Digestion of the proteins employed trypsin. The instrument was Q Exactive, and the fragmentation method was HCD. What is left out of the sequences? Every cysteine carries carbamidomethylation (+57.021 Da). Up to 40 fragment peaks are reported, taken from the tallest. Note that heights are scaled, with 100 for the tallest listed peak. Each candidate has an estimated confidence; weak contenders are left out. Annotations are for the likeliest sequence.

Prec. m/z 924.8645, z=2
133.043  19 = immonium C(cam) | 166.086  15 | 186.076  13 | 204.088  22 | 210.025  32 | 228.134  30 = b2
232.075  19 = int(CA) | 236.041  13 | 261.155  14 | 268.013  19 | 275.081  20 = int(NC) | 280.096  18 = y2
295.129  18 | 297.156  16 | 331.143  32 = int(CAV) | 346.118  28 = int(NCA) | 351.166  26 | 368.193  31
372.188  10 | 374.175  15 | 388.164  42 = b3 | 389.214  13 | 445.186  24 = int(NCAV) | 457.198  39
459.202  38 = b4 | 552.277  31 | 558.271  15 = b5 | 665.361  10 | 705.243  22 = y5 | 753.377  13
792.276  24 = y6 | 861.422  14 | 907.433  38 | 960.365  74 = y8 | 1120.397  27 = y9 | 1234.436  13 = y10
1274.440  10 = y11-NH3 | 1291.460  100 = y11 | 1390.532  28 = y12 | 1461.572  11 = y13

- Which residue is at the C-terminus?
  Threonine, written T.

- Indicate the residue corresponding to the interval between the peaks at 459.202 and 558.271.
  Gap: 99.069 | Match: valine (V) | Residue mass: 99.068

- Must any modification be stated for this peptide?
  No.

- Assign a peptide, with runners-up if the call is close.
  LNCAVGNCPASHCQCT (99%)

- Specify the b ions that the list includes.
  b2, b3, b4 and b5.

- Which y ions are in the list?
  y2, y5, y6, y8, y9, y10, y11, y12 and y13.

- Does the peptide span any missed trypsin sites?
  The peptide contains none.